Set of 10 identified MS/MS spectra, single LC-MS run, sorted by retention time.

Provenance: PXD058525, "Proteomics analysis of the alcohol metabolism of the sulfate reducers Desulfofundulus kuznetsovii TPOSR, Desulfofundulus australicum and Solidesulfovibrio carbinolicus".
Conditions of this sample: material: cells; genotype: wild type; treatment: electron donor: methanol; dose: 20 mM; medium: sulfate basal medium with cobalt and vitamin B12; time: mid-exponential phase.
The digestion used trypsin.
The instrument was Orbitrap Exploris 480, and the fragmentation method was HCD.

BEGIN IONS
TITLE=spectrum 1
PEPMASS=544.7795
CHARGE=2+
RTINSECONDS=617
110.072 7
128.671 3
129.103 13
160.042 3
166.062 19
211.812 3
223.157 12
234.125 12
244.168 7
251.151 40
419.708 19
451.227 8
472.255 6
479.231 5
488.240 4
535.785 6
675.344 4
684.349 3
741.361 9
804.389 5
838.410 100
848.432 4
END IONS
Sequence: LHPGPDEAPR
Confidence in the match: 90%
Precursor mass error: +3.1 ppm | Share of listed intensity explained: 69% | Protein: Oxidoreductase (C3Y92_10630, A0A4V0YQV8) | Residues: 489-498 | Measured neutral mass: 1087.544 Da
Matched peaks: imm(H) at 110.072, a_2 at 223.157, b_2 at 251.151, y_8++ at 419.708, y_4 at 472.255, y_9-H2O++ at 479.231, y_9++ at 488.240, y_7 at 741.361, y_8 at 838.410

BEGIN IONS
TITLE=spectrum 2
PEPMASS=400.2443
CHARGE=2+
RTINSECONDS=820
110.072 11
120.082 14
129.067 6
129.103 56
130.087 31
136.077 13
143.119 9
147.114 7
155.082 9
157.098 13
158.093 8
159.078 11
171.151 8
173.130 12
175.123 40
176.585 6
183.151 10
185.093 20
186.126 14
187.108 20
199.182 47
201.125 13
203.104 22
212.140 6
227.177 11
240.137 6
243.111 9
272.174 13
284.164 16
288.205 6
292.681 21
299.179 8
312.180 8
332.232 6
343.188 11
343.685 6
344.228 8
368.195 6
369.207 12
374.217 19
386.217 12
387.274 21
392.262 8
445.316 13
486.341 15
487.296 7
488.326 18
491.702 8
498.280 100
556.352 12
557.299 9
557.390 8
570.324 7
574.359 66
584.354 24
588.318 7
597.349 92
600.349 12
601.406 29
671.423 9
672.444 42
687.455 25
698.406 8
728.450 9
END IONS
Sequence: AGNAVVLR
Confidence in the match: 90%
Precursor mass error: +3.6 ppm | Share of listed intensity explained: 12% | Measured neutral mass: 798.474 Da
Matched peaks: b_2 at 129.067, y_1-NH3 at 158.093, y_1 at 175.123, b_3 at 243.111, y_2 at 288.205, y_3 at 387.274, y_4 at 486.341, y_5 at 557.390, y_6 at 671.423, y_7 at 728.450

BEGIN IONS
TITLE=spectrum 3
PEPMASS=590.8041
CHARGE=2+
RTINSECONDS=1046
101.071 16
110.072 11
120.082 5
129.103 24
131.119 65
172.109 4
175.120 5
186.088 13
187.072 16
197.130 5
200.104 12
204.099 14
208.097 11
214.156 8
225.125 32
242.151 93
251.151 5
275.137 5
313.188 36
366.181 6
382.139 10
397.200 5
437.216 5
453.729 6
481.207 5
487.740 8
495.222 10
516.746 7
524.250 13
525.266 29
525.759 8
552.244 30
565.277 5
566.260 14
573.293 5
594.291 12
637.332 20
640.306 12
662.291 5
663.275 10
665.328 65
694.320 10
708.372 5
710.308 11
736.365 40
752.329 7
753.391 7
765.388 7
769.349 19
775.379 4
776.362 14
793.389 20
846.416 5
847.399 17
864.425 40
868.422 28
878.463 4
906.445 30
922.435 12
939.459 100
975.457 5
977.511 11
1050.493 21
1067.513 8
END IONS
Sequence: IQAVEDHLAQG
Confidence in the match: 99%
Precursor mass error: +4.4 ppm | Share of listed intensity explained: 52% | Protein: Thiamine-binding protein domain-containing protein (C3Y92_07965, A0A4P6I0D7) | Residues: 90-100 | Measured neutral mass: 1179.594 Da
Matched peaks: imm(Q) at 101.071, imm(H) at 110.072, QA-CO internal at 172.109, y_2-H2O at 186.088, y_2-NH3 at 187.072, QA internal at 200.104, y_2 at 204.099, a_2 at 214.156, b_2-NH3 at 225.125, b_2 at 242.151, HL internal at 251.151, y_3 at 275.137, b_3 at 313.188, DHL internal at 366.181, EDH internal at 382.139, b_7++ at 397.200, DHLA internal at 437.216, VEDH internal at 481.207, EDHL internal at 495.222, y_6 at 640.306, y_7-NH3 at 752.329, a_7 at 765.388, y_7 at 769.349, b_7-H2O at 775.379, b_7-NH3 at 776.362, b_7 at 793.389, y_8 at 868.422, y_9-NH3 at 922.435, y_9 at 939.459, b_9 at 977.511, y_10-NH3 at 1050.493, y_10 at 1067.513

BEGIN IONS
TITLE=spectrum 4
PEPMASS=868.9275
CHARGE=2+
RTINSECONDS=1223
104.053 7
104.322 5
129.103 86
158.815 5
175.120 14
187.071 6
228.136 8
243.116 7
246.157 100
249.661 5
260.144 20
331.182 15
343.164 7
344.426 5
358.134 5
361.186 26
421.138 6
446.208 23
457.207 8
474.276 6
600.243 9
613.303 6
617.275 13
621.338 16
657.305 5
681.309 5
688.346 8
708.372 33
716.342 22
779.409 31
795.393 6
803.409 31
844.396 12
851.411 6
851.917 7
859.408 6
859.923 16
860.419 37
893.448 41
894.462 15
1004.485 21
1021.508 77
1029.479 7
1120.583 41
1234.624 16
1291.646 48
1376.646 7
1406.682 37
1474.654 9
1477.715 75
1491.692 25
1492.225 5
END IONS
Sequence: MKADGNVQNASFIDAR
Confidence in the match: 99%
Precursor mass error: +5.3 ppm | Share of listed intensity explained: 81% | Protein: Ancillary SecYEG translocon subunit/Cell division coordinator CpoB TPR domain-containing protein (C3Y92_12335, A0A4P6HLB0) | Residues: 190-205 | Measured neutral mass: 1735.840 Da
Matched peaks: imm(M) at 104.053, y_1 at 175.120, AD internal at 187.071, VQ internal at 228.136, b_2-NH3 at 243.116, y_2 at 246.157, b_2 at 260.144, b_3 at 331.182, y_3 at 361.186, b_4 at 446.208, y_4 at 474.276, b_6-NH3 at 600.243, b_6 at 617.275, y_5 at 621.338, a_7 at 688.346, y_6 at 708.372, b_7 at 716.342, y_7 at 779.409, y_15++ at 803.409, b_8 at 844.396, precursor-H2O++ at 859.923, precursor-NH3++ at 860.419, y_8 at 893.448, y_9-NH3 at 1004.485, y_9 at 1021.508, b_10 at 1029.479, y_10 at 1120.583, y_11 at 1234.624, y_12 at 1291.646, y_13 at 1406.682, b_14-NH3 at 1474.654, y_14 at 1477.715, b_14 at 1491.692

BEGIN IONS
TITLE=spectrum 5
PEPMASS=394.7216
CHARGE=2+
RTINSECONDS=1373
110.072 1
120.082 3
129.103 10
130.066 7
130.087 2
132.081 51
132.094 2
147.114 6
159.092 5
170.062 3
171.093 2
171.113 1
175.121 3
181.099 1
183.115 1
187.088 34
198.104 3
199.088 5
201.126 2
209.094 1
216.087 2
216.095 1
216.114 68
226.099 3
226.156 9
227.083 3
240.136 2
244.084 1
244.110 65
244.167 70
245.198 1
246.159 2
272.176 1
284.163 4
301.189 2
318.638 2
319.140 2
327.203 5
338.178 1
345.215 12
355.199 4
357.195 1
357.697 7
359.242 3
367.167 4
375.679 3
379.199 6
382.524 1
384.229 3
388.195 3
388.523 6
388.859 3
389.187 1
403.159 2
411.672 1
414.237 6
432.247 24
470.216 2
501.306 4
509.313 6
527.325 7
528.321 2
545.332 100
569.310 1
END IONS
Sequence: GWLSTPK
Confidence in the match: 99%
Precursor mass error: +7.4 ppm | Share of listed intensity explained: 67% | Protein: Uncharacterized protein (C3Y92_04395, A0A4V0YQJ5) | Residues: 69-75 | Measured neutral mass: 787.429 Da
Matched peaks: y_1-H2O at 129.103, y_1-NH3 at 130.087, y_1 at 147.114, imm(W) at 159.092, LS-H2O internal at 183.115, LS internal at 201.126, a_2 at 216.114, b_2-H2O at 226.099, y_2-H2O at 226.156, b_2 at 244.110, y_2 at 244.167, y_3-H2O at 327.203, y_3 at 345.215, b_3 at 357.195, y_6-NH3++ at 357.697, y_4-H2O at 414.237, y_4 at 432.247, y_5-H2O at 527.325, y_5 at 545.332

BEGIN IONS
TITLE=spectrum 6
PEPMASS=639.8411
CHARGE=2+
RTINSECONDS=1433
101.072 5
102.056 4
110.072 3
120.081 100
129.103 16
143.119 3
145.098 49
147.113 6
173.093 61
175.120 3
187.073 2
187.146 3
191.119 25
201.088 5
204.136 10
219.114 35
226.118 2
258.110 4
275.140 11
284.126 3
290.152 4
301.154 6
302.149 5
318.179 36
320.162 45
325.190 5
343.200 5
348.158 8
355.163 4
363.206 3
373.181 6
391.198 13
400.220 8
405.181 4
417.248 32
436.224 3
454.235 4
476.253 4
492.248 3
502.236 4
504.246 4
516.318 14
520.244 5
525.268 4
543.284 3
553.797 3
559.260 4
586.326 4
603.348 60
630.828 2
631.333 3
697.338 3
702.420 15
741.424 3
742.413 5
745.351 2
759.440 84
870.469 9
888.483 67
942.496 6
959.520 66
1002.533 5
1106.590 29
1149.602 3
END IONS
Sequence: TAFAEGVSVVNGK
Confidence in the match: 99%
Precursor mass error: +4.8 ppm | Share of listed intensity explained: 91% | Protein: CobQ/CobB/MinD/ParA nucleotide binding domain-containing protein (C3Y92_20610, A0A4P6HQS3) | Residues: 197-209 | Measured neutral mass: 1277.668 Da
Matched peaks: imm(E) at 102.056, imm(F) at 120.081, y_1-H2O at 129.103, a_2 at 145.098, y_1 at 147.113, b_2 at 173.093, EG internal at 187.073, AF-CO internal at 191.119, AE internal at 201.088, y_2 at 204.136, AF internal at 219.114, AEG internal at 258.110, AFA internal at 290.152, y_3-NH3 at 301.154, b_3-H2O at 302.149, y_3 at 318.179, b_3 at 320.162, y_7-NH3++ at 343.200, FAE internal at 348.158, a_4 at 363.206, b_4 at 391.198, y_4-NH3 at 400.220, FAEG internal at 405.181, y_4 at 417.248, a_5 at 492.248, b_5-H2O at 502.236, y_5 at 516.318, b_5 at 520.244, y_11++ at 553.797, b_6-H2O at 559.260, y_6-NH3 at 586.326, y_6 at 603.348, precursor-NH3++ at 631.333, y_7 at 702.420, y_8-H2O at 741.424, y_8-NH3 at 742.413, b_8-H2O at 745.351, y_8 at 759.440, y_9-H2O at 870.469, y_9 at 888.483, y_10-NH3 at 942.496, y_10 at 959.520, y_11 at 1106.590

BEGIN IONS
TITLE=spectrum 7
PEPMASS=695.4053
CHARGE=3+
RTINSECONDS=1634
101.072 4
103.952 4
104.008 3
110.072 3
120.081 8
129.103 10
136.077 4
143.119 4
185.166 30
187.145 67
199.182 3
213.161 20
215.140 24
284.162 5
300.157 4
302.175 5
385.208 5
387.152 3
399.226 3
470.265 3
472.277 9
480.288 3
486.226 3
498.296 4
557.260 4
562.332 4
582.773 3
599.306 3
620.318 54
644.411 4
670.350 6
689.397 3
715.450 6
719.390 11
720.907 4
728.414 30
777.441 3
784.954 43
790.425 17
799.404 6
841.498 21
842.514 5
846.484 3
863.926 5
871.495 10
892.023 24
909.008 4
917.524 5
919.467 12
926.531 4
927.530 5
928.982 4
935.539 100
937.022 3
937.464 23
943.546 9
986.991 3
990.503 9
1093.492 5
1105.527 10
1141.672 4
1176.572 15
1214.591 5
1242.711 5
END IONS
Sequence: TLSTLIGRPTTPMAEVIRK
Confidence in the match: 99%
Precursor mass error: +5.6 ppm | Share of listed intensity explained: 54% | Protein: NAD(P)-dependent oxidoreductase (C3Y92_02670, A0A4P6HK35) | Residues: 262-280 | Measured neutral mass: 2083.194 Da
Matched peaks: y_1-H2O at 129.103, a_2 at 187.145, b_2 at 215.140, b_3-H2O at 284.162, PTT internal at 300.157, b_3 at 302.175, b_4-H2O at 385.208, y_8++ at 472.277, b_5-H2O at 498.296, b_11-H2O++ at 562.332, y_5 at 644.411, precursor-H2O+++ at 689.397, y_6 at 715.450, b_14++ at 720.907, y_13++ at 728.414, y_14++ at 784.954, y_15++ at 841.498, b_8 at 842.514, y_16++ at 892.023, y_17++ at 935.539, y_8 at 943.546, b_11 at 1141.672
Apparently also in the isolation window: VLADAEAVPGFSGR, charge 2, m/z 694.87; its peaks: b_2 at 213.161, b_4 at 399.226, b_5 at 470.265, b_6 at 599.306, y_6 at 620.318, b_7 at 670.350, y_7 at 719.390, y_8 at 790.425, y_9 at 919.467, y_10 at 990.503, y_11 at 1105.527, y_12 at 1176.572

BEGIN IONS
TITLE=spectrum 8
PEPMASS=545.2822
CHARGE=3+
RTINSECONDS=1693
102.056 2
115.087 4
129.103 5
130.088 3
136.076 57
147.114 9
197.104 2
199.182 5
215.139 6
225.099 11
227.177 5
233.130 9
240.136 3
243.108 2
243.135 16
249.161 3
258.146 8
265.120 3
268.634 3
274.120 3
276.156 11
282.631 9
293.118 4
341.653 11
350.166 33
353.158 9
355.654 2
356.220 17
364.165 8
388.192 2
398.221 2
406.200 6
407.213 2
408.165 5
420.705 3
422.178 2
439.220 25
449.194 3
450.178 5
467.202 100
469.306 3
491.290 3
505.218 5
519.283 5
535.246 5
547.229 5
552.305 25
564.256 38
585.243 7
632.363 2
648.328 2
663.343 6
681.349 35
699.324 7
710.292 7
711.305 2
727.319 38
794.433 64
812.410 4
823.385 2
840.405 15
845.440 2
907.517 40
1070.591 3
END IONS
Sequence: SHQNPYIIELYEK
Confidence in the match: 99%
Precursor mass error: +6.1 ppm | Share of listed intensity explained: 86% | Protein: NADH:ubiquinone oxidoreductase (C3Y92_00840, A0A4V0YQC9) | Residues: 549-561 | Measured neutral mass: 1632.825 Da
Matched peaks: imm(E) at 102.056, y_1-H2O at 129.103, y_1-NH3 at 130.088, imm(Y) at 136.076, y_1 at 147.114, a_2 at 197.104, II-CO internal at 199.182, IE-CO internal at 215.139, b_2 at 225.099, II internal at 227.177, QN internal at 243.108, IE internal at 243.135, y_2-H2O at 258.146, b_5-NH3++ at 274.120, y_2 at 276.156, b_5++ at 282.631, b_3 at 353.158, b_6-NH3++ at 355.654, IIE internal at 356.220, b_6++ at 364.165, ELY-H2O internal at 388.192, ELY internal at 406.200, b_7++ at 420.705, y_3 at 439.220, b_4-H2O at 449.194, b_4-NH3 at 450.178, b_4 at 467.202, IIEL internal at 469.306, YIIE internal at 519.283, ELYE internal at 535.246, b_5-NH3 at 547.229, y_4 at 552.305, b_5 at 564.256, y_5-H2O at 663.343, y_5 at 681.349, a_6 at 699.324, b_6-NH3 at 710.292, b_6 at 727.319, y_6 at 794.433, a_7 at 812.410, b_7-NH3 at 823.385, b_7 at 840.405, y_7 at 907.517, y_8 at 1070.591

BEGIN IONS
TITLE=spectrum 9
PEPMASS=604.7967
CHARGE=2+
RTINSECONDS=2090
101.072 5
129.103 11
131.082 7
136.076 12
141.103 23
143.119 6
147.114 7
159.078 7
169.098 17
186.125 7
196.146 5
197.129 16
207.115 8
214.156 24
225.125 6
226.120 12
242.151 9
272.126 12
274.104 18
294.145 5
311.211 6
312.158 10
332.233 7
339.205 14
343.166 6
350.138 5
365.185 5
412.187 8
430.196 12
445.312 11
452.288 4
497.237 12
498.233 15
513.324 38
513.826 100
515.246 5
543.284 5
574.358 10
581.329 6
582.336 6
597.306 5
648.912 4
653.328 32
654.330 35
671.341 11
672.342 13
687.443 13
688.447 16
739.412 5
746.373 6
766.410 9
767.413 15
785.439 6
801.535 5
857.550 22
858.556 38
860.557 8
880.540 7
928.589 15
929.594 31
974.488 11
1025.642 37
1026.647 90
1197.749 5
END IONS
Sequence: YADLDDLLDR
Confidence in the match: 90%
Precursor mass error: +5.6 ppm | Share of listed intensity explained: 4% | Protein: DUF883 domain-containing protein (C3Y92_00885, A0A4P6HJA3) | Residues: 55-64 | Measured neutral mass: 1207.579 Da
Matched peaks: imm(Y) at 136.076, a_2 at 207.115, b_3 at 350.138, y_6 at 746.373, y_8 at 974.488
Apparently also in the isolation window: QLSADVGIPAGLIELGKK, charge 3, m/z 603.69; its peaks: y_1 at 147.114, b_2 at 242.151, y_4 at 445.312, b_5 at 515.246, y_5 at 574.358, b_7 at 671.341, y_6 at 687.443, y_8 at 857.550, y_10 at 1025.642

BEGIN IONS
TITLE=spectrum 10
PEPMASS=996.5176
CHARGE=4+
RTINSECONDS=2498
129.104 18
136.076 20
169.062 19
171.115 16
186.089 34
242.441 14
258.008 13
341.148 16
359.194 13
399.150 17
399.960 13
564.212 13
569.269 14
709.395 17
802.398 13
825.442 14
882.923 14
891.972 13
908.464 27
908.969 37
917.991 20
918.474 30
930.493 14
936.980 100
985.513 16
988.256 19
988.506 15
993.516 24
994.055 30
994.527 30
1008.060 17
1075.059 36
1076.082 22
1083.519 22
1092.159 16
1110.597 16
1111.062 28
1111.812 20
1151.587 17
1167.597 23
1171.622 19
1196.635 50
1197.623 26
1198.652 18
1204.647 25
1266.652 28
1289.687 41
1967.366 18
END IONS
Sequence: GQGEVEDLRVLPQDLNAYLGPDADKPLFSQEQTALR
Confidence in the match: 90%
Precursor mass error: +8.5 ppm | Share of listed intensity explained: 54% | Protein: Glycoside hydrolase (C3Y92_03760, A0A4P6HIN9) | Residues: 40-75 | Measured neutral mass: 3982.041 Da
Matched peaks: imm(Y) at 136.076, b_2-NH3 at 169.062, LG internal at 171.115, b_2 at 186.089, PQD internal at 341.148, y_6++ at 359.194, PDAD internal at 399.150, y_12++ at 709.395, b_15++ at 825.442, y_16++ at 908.464, b_17-H2O++ at 908.969, b_17++ at 917.991, y_17++ at 936.980, y_18++ at 993.516, y_19++ at 1075.059, y_21++ at 1167.597, y_31+++ at 1171.622, b_11 at 1196.635, y_32+++ at 1204.647, y_34+++ at 1266.652, y_11 at 1289.687